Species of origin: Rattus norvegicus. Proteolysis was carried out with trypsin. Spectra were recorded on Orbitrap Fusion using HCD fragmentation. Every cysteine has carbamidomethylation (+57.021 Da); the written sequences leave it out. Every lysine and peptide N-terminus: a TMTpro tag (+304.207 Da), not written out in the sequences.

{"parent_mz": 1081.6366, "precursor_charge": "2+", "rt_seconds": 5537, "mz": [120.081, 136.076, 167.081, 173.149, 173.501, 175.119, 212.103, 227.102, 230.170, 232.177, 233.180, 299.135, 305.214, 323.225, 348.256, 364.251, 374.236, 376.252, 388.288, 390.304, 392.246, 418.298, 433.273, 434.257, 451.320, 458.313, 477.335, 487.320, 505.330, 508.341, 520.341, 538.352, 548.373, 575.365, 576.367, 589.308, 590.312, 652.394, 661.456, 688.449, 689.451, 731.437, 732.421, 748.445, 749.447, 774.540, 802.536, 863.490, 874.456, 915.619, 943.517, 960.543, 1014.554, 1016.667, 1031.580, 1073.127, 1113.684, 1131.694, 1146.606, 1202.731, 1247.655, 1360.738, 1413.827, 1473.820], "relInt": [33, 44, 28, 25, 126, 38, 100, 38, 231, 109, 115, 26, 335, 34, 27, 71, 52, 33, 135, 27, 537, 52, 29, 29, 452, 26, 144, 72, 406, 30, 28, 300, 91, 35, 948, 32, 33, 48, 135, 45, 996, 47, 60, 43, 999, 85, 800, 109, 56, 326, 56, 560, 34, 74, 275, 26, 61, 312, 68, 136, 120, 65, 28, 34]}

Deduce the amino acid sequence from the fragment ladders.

The precursor appears at m/z 1081.6366 with charge 2+; its neutral mass is 2161.259 Da.

Here is the y series, read from the C-terminus and starting from water plus a proton (19.018):
y1 451.320: +432.302 = K(+304.21)
y2 538.352: +87.032 = S
y3 652.394: +114.042 = N
y4 749.447: +97.053 = P
y5 863.490: +114.043 = N
y6 960.543: +97.053 = P
y7 1031.580: +71.037 = A
y8 1146.606: +115.026 = D
y9 1247.655: +101.049 = T
y10 1360.738: +113.083 = L/I
y11 1473.820: +113.082 = L/I
Gap between the last y ion and the whole peptide (MH+): 688.45 = residues not identified by this step

Starting from a proton (1.007), the b series reads from the N-terminus:
b1 392.246: +391.239 = S with the terminal +304.21
b2 505.330: +113.084 = L/I
b3 576.367: +71.037 = A
b4 689.451: +113.084 = L/I
b5 802.536: +113.085 = L/I
b6 915.619: +113.083 = L/I
b7 1016.667: +101.048 = T
b8 1131.694: +115.027 = D
b9 1202.731: +71.037 = A
b11 1413.827: +211.096 = possibly N + P (order not shown)

Result: SIALLLTDAPNPNSK, 2161.260 Da (calculated). The steps do not tell L from I, so the letters chosen there are not shown by the ladders.

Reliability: confident
Fragment matches: 212.103 -> internal PN | 299.135 -> internal PNS | 305.214 -> whole tag | 364.251 -> a1 | 392.246 -> b1 | 451.320 -> y1 | 477.335 -> a2 | 487.320 -> b2-H2O | 505.330 -> b2 | 520.341 -> y2-H2O | 538.352 -> y2 | 548.373 -> a3 | 576.367 -> b3 | 652.394 -> y3 | 661.456 -> a4 | 689.451 -> b4 | 731.437 -> y4-H2O | 732.421 -> y4-NH3 | 749.447 -> y4 | 774.540 -> a5 | 802.536 -> b5 | 863.490 -> y5 | 915.619 -> b6 | 943.517 -> y6-NH3 | 960.543 -> y6 | 1014.554 -> y7-NH3 | 1016.667 -> b7 | 1031.580 -> y7 | 1073.127 -> precursor-NH3 2+ | 1113.684 -> b8-H2O | 1131.694 -> b8 | 1146.606 -> y8 | 1202.731 -> b9 | 1247.655 -> y9 | 1360.738 -> y10 | 1413.827 -> b11 | 1473.820 -> y11